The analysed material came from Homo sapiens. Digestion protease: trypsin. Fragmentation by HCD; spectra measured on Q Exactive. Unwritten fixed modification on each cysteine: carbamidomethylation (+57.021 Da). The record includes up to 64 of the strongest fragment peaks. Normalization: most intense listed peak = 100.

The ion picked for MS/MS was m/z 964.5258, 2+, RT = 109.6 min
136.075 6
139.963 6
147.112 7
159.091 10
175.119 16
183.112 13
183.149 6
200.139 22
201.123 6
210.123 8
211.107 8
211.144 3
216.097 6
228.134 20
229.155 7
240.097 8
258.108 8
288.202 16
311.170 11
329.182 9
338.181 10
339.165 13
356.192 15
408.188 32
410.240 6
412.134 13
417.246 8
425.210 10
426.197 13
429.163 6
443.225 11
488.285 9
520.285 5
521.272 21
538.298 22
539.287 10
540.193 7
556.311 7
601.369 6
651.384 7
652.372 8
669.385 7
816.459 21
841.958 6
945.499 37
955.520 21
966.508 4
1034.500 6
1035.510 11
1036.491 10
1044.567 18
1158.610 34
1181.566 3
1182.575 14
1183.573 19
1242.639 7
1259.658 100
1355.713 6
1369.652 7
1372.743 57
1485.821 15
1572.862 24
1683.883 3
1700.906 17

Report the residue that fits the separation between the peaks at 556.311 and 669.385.
Between the peaks lies a gap of 113.074, matching leucine or isoleucine (L/I), for which the residue mass is 113.084.

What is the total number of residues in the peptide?
It has 17 residues.

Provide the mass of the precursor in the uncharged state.
Result 1927.037 Da; calc: (m/z − 1.00728) × 2.

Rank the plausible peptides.
QVQSLITNVESQLAEIR (confident, 99%)

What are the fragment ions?
y1 (175.119), int(SL-H2O) (183.112), a2 (200.139), int(SL) (201.123), b2-H2O (210.123), b2-NH3 (211.107), int(QS) (216.097), b2 (228.134), y2 (288.202), int(QSL-H2O) (311.170), int(QSL) (329.182), b3-H2O (338.181), b3-NH3 (339.165), b3 (356.192), y3 (417.246), b4-H2O (425.210), b4-NH3 (426.197), b4 (443.225), y4 (488.285), b5-H2O (538.298), b5-NH3 (539.287), b5 (556.311), y5 (601.369), b6-H2O (651.384), b6-NH3 (652.372), b6 (669.385), y7 (816.459), y15-H2O++ (841.958), y8 (945.499), parent-H2O++ (955.520), y9 (1044.567), y10 (1158.610), y11-NH3 (1242.639), y11 (1259.658), y12-NH3 (1355.713), y12 (1372.743), y13 (1485.821), y14 (1572.862), y15-NH3 (1683.883), y15 (1700.906)

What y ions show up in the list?
y1, y2, y3, y4, y5, y7, y8, y9, y10, y11, y12, y13, y14 and y15.